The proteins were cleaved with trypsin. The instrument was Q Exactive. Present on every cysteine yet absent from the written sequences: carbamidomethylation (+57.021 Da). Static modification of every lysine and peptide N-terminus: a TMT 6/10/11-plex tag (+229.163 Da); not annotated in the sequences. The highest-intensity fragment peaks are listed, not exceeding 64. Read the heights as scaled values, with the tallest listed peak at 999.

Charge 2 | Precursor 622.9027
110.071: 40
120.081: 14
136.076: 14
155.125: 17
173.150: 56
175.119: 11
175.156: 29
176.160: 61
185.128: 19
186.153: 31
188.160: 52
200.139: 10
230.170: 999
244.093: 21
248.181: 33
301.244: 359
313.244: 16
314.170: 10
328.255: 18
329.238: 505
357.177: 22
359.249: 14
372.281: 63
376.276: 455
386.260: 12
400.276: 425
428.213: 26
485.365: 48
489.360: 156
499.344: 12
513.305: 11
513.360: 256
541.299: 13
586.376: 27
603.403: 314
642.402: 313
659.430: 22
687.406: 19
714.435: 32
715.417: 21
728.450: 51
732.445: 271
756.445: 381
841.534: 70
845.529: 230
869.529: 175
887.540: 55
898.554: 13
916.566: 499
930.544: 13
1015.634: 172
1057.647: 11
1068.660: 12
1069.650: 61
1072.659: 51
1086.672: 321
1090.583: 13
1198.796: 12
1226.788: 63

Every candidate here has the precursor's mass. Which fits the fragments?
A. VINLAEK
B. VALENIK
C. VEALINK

B fits best.

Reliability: almost certain
Fragment matches:
- 185.128: internal AL
- 230.170: cleaved tag
- 244.093: internal EN
- 301.244: a1
- 314.170: internal ALE
- 329.238: b1
- 357.177: internal LEN
- 359.249: y1-NH3
- 372.281: a2
- 376.276: y1
- 400.276: b2
- 428.213: internal ALEN
- 485.365: a3
- 489.360: y2
- 513.360: b3
- 586.376: y3-NH3
- 603.403: y3
- 642.402: b4
- 714.435: y4-H2O
- 715.417: y4-NH3
- 728.450: a5
- 732.445: y4
- 756.445: b5
- 841.534: a6
- 845.529: y5
- 869.529: b6
- 898.554: y6-H2O
- 916.566: y6